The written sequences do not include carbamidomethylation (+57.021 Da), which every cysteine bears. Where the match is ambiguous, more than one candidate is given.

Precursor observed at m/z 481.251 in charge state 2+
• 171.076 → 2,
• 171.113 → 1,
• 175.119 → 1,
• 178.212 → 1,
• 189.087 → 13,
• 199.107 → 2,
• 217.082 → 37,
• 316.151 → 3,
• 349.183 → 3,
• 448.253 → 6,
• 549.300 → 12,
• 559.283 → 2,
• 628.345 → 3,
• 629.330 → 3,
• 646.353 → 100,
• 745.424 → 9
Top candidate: SEVPTVSSR (firm, 99%)
Modified residues: none; Molecular formula: C39H68N12O16; Calculated monoisotopic mass: 960.4876 Da; Matched intensity: 98%; Cleavages seen: 6 of 8; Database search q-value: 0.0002; Stretches of unproven order: S1-E2
Fragment assignments:
y1+ +R 175.12
y3+ +SS 349.18
y4+ +V 448.25
y5+ +T 549.30
y6+ +P 646.35
y7+ +V 745.42
b2+ +SE 217.08
b3+ +V 316.15
y6-H2O+ 628.35
y6-NH3+ 629.33
a2+ 189.09
int PT-CO 171.11
int PT 199.11

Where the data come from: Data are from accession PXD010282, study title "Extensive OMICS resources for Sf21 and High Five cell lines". The study covers Spodoptera frugiperda and Trichoplusia ni. Protein digestion was performed with trypsin. The peak lists were processed by MaxQuant, which moves fragments of known charge to their 1+ m/z.